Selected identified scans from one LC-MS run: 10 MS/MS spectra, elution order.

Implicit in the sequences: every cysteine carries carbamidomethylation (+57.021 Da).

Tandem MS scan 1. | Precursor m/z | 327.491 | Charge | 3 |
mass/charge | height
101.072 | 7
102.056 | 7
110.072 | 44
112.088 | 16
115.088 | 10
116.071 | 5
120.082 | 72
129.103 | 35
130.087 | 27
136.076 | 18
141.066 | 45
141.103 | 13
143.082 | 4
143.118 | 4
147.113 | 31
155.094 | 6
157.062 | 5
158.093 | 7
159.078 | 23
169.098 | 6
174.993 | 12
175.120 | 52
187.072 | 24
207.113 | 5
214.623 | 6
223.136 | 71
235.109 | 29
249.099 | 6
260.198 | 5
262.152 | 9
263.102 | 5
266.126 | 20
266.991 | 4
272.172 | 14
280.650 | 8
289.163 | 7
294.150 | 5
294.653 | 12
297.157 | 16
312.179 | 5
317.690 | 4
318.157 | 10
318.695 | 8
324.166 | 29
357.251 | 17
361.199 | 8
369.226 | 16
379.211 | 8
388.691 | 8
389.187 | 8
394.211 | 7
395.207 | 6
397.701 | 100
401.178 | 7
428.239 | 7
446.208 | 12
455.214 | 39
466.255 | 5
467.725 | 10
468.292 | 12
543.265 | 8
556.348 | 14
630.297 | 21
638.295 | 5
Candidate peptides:
1. ADFSDNRR - 99%
Ion assignments: y6++ 397.70; immonium F 120.08; y3++ 223.14; y1 175.12; y7++ 455.21; y5++ 324.17; int. FS 235.11; b2 187.07; a2 159.08; y5-NH3 630.30; immonium R-NH3 112.09; y7-H2O++ 446.21; y4-NH3 543.27; y4++ 280.65; y6-H2O++ 388.69; y6-NH3++ 389.19; y1-NH3 158.09; y3-NH3 428.24; y3-NH3++ 214.62; int. FS-CO 207.11; int. DF 263.10

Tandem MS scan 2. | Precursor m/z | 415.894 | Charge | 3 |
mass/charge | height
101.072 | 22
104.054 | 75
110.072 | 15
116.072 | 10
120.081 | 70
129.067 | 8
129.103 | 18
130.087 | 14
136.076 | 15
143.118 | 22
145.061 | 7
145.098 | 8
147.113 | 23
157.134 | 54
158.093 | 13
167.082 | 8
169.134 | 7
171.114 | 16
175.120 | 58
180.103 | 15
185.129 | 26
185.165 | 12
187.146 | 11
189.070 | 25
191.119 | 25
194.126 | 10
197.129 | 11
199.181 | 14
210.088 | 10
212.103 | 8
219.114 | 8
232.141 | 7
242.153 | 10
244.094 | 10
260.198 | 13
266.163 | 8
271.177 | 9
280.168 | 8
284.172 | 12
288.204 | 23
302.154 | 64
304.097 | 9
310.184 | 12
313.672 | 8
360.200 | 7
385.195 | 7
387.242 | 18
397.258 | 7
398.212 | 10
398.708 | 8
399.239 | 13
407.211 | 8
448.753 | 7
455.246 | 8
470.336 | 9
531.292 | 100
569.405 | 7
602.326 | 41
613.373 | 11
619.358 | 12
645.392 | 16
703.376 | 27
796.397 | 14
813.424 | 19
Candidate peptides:
1. MGLIQTADQLR - 99%
Ion assignments: y4 531.29; immonium M 104.05; b3 302.15; y1 175.12; y5 602.33; y6 703.38; b2 189.07; y2 288.20; int. GL-CO 143.12; immonium Q 101.07; y7-H2O 813.42; int. GL 171.11; y3-NH3 399.24; y1-NH3 158.09; int. DQ 244.09; int. IQ 242.15; y2-NH3 271.18; y7-H2O++ 407.21

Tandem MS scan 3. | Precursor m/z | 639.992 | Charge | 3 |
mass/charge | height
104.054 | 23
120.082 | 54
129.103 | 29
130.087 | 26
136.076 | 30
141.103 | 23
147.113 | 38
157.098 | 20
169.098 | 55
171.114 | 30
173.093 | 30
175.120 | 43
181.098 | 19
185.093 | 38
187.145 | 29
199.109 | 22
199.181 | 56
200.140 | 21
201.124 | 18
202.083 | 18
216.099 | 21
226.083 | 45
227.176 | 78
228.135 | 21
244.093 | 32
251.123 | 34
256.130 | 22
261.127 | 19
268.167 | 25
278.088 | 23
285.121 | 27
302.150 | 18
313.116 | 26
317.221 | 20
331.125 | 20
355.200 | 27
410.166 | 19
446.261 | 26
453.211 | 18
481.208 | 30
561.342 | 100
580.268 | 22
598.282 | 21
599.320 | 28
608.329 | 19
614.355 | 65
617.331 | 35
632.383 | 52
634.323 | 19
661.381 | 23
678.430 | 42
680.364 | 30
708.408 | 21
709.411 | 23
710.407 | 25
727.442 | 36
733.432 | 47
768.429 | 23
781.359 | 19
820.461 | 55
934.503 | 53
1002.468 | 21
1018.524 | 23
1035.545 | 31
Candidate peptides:
1. ENSPAVSPTTNSTAPFGLK - 99%
Ion assignments: y5 561.34; y8 820.46; int. PA 169.10; immonium F 120.08; y9 934.50; y6 632.38; y7 733.43; b2-H2O 226.08; int. SP 185.09; y1 147.11; y12++ 617.33; b2 244.09; y10 1035.55; int. AV 171.11; b5-H2O 481.21; int. TA 173.09; y1-H2O 129.10; int. SPAV 355.20; y1-NH3 130.09; b3-H2O 313.12; int. PAV 268.17; int. PA-CO 141.10; y10-NH3 1018.52; int. SPA 256.13; b6-H2O 580.27; int. PT 199.11; b6 598.28; a2 216.10; int. SP-CO 157.10; y3 317.22; b3 331.13; b4-H2O 410.17; int. PT-H2O 181.10; y12-H2O++ 608.33; parent-NH3+++ 634.32; int. NS 202.08; int. PFG 302.15

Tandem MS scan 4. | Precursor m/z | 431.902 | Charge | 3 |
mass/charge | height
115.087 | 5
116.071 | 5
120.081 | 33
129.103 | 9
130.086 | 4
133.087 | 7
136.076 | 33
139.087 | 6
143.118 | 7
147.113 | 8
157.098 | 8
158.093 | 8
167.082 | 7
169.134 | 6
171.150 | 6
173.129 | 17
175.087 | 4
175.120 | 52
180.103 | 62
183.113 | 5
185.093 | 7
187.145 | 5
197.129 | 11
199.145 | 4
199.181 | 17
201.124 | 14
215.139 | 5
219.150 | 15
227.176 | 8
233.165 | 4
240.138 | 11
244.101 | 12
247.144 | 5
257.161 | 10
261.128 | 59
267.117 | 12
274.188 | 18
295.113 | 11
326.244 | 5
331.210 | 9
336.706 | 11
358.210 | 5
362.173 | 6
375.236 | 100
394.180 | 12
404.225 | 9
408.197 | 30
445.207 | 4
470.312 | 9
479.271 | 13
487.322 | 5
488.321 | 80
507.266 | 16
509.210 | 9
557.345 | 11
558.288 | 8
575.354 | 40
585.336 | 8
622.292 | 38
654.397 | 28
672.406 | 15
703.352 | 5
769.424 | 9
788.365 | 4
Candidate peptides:
1. IM[+15.9949]FVDPSLTVR - 99%
Ion assignments: y3 375.24; y4 488.32; b2 261.13; y1 175.12; y5 575.35; b5 622.29; immonium F 120.08; b3 408.20; y6-H2O 654.40; y2 274.19; int. SL-CO 173.13; b4 507.27; int. FV-CO 219.15; y6 672.41; int. SL 201.12; a4 479.27; int. M[+15.9949]FV 394.18; int. M[+15.9949]F-CO 267.12; int. M[+15.9949]F 295.11; y6++ 336.71; y5-H2O 557.35; b2-CH4SO 197.13; y2-NH3 257.16; y7-H2O 769.42; int. M[+15.9949]FVD 509.21; y4-H2O 470.31; y1-NH3 158.09; int. PS-CO 157.10; int. PS-H2O 167.08; int. PS 185.09; int. FVD 362.17; int. LT 215.14; int. SL-H2O 183.11; y3-NH3 358.21; int. FV 247.14; int. LT-CO 187.15; b7-H2O 788.37

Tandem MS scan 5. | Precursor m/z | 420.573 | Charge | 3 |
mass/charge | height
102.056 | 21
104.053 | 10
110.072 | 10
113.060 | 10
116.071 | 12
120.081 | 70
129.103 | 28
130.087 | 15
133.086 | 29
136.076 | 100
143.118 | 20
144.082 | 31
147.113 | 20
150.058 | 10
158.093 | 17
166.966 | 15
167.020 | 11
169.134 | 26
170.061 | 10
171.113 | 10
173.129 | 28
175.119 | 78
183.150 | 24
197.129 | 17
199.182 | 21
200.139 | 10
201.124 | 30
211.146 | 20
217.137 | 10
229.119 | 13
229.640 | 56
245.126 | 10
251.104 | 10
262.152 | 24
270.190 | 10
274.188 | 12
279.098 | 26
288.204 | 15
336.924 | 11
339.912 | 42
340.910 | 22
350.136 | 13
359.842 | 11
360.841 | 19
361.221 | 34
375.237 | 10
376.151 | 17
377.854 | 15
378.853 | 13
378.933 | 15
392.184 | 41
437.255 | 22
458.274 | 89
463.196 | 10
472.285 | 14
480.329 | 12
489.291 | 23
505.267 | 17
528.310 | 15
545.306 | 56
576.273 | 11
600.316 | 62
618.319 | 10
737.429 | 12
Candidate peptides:
1. YDILPLSPVSR - 99%
Ion assignments: immonium Y 136.08; y4 458.27; y1 175.12; y4++ 229.64; y5 545.31; b3 392.18; y3 361.22; b2 279.10; y2 262.15; y1-NH3 158.09; b4 505.27; y7-H2O 737.43; y2-NH3 245.13; a2 251.10

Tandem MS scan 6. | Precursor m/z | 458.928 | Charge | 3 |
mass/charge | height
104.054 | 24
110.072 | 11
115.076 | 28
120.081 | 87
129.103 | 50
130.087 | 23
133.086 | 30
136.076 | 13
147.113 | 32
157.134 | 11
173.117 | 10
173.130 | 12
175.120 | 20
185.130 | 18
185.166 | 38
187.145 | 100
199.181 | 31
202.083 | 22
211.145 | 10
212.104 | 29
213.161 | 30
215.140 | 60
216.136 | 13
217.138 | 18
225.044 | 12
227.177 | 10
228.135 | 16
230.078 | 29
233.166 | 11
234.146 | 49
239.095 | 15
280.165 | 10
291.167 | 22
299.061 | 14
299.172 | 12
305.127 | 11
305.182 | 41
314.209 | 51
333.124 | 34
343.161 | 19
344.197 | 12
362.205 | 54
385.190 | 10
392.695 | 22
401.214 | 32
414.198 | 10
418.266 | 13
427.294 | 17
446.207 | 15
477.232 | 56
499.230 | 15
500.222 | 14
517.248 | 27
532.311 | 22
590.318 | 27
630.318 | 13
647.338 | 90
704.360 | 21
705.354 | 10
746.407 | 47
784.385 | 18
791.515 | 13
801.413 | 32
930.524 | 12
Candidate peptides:
1. TLVLFPNIDAGSK - 99%
Ion assignments: a2 187.15; immonium F 120.08; b2 215.14; y5 477.23; y4 362.21; b3 314.21; y1-H2O 129.10; y2 234.15; int. LV-CO 185.17; y8 801.41; y8++ 401.21; y1 147.11; int. LV 213.16; int. PN 212.10; y6 590.32; y1-NH3 130.09; y3 291.17; y8-NH3++ 392.70; y7 704.36; int. NID 343.16; y8-NH3 784.39; b4 427.29; int. NI 228.14; y2-H2O 216.14; y4-H2O 344.20; int. NIDA 414.20

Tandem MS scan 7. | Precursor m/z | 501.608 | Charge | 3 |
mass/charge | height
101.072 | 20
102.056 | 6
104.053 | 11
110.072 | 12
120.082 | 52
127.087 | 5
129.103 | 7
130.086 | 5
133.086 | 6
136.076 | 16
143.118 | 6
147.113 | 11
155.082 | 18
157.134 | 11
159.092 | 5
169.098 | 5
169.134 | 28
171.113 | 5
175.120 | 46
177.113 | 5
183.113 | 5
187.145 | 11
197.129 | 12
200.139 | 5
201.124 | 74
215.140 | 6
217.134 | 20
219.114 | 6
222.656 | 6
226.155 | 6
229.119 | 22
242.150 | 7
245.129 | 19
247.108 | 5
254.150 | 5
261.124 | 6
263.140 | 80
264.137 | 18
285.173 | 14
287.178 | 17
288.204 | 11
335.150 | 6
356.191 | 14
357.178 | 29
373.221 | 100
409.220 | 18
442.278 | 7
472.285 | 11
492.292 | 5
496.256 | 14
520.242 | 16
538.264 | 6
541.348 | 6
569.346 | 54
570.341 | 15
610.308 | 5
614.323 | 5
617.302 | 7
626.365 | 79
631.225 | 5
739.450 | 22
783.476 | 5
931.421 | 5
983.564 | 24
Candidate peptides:
1. DIQYPFLGPVPTR - 99%
Ion assignments: y3 373.22; y6 626.37; a2 201.12; y5 569.35; immonium F 120.08; y1 175.12; b3 357.18; int. PV-CO 169.13; y9 983.56; b2 229.12; y7 739.45; immonium Q 101.07; int. PF-CO 217.13; int. PF 245.13; int. GP 155.08; b4 520.24; immonium Y 136.08; y3-NH3 356.19; y5++ 285.17; int. PV 197.13; y4 472.29; b5 617.30; int. IQ 242.15; int. YP 261.12; int. LG-CO 143.12; int. GP-CO 127.09; y9++ 492.29; int. LG 171.11; int. GPV 254.15

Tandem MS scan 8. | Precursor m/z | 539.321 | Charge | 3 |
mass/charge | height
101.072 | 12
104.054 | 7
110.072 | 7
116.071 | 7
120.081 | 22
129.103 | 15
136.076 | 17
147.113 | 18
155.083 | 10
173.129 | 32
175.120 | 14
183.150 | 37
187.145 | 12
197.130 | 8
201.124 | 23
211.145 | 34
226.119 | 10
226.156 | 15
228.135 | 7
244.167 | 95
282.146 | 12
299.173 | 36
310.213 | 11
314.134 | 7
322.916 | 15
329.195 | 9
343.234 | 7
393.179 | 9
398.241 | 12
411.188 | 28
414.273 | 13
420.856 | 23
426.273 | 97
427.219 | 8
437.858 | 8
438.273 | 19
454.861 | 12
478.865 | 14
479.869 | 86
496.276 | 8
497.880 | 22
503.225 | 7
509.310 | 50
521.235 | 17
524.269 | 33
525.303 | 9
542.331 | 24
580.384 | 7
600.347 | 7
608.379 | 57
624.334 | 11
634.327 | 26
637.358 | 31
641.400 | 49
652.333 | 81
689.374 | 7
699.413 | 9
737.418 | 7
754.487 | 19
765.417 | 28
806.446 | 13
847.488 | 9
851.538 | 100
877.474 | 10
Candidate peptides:
1. AGPPSEILPLVQAVPK - 99%
Ion assignments: y8 851.54; y8++ 426.27; y2 244.17; b7 652.33; int. PLVQAV 608.38; int. PLVQA 509.31; y6 641.40; int. LP-CO 183.15; int. VQA 299.17; int. LP 211.15; int. PPSEIL 637.36; b8 765.42; int. PPSE 411.19; b7-H2O 634.33; y5 542.33; y7 754.49; int. PLVQ 438.27; y1 147.11; b6-H2O 521.24; y1-H2O 129.10; y2-H2O 226.16; y4 414.27; int. PPS 282.15; a2 101.07; int. VQAV 398.24; a7 624.33; int. PLV 310.21; b3 226.12; int. GP 155.08; y5-NH3 525.30; int. VP 197.13; int. PSEI 427.22; int. PSE 314.13; y3 343.23; int. VQ 228.14; a8 737.42

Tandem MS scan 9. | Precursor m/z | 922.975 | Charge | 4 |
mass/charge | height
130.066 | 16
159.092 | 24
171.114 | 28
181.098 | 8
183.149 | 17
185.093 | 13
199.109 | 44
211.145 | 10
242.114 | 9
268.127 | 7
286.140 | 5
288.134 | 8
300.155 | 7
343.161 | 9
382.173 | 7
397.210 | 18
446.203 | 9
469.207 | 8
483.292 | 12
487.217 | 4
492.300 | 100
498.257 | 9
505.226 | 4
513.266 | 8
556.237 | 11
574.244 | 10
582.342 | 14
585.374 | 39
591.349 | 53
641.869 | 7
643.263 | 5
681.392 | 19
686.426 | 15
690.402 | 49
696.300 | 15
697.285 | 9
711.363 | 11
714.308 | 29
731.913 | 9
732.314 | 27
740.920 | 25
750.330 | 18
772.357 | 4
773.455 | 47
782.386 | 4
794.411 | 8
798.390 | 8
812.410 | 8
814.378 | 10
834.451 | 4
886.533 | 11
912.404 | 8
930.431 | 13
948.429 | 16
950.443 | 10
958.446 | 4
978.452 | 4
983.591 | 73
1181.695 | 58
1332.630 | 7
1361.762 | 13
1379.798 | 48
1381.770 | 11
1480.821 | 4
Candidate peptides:
1. GTTTGSSSAPTPSTVQTTTTSAWTPTPTPLSTPSIIR - 90%
Ion assignments: y9++ 492.30; y9 983.59; y11 1181.70; y11++ 591.35; y13++ 690.40; y13 1379.80; y7 773.46; int. PT 199.11; y5 585.37; int. PT-CO 171.11; b9-H2O 732.31; y14++ 740.92; immonium W 159.09; y13-H2O++ 681.39; int. TPTP 397.21; b9 750.33; int. PL-CO 183.15; b11 948.43; y6 686.43; y11-H2O++ 582.34; b11-H2O 930.43; int. PS 185.09; y9-H2O++ 483.29; y8 886.53; int. PL 211.15; b7-H2O 574.24; int. TSAW 446.20; y14-H2O++ 731.91; b4-H2O 343.16; b3-H2O 242.11; int. PSTVQ 513.27; int. PT-H2O 181.10; int. WT 288.13; y12++ 641.87; int. TPT 300.16; b15 1332.63; int. TPS-H2O 268.13; int. TPS 286.14; y14 1480.82; b6-H2O 487.22; b6 505.23

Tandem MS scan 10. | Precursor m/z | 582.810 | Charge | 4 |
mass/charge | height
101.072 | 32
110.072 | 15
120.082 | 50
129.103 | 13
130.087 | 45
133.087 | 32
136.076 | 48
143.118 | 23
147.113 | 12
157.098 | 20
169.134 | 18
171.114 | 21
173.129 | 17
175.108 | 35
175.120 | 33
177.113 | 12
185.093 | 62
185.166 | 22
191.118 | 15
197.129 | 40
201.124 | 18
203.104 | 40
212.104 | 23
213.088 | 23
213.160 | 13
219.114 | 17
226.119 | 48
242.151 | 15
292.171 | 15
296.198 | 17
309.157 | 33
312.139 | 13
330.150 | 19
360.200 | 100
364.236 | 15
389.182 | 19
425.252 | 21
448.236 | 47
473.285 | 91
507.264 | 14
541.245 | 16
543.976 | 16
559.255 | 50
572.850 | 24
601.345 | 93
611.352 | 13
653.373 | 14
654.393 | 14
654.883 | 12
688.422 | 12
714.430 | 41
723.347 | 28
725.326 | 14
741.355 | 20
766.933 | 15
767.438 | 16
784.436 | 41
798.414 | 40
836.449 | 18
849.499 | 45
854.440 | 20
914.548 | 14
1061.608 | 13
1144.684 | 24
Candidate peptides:
1. TTPMTTQPPNPTFSLLQIGQR - 90%
Ion assignments: y3 360.20; y5 601.35; y4 473.29; b2-H2O 185.09; int. PMTTQ 559.26; immonium F 120.08; y14++ 784.44; y6 714.43; b2 203.10; a2 175.11; int. PPN 309.16; y1 175.12; immonium Q 101.07; int. TPM 330.15; y8 914.55; int. TPM-H2O 312.14; y9 1061.61

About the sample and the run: The sample was obtained from Homo sapiens. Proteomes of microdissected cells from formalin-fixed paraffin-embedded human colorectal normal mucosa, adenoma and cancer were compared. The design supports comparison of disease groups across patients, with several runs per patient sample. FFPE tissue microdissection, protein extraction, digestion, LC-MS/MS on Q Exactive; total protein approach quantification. Conditions of this sample: material: colorectal tissue, microdissected cells (FFPE); clinical group: cancer. Proteins were digested with trypsin. Precursors were fragmented using HCD.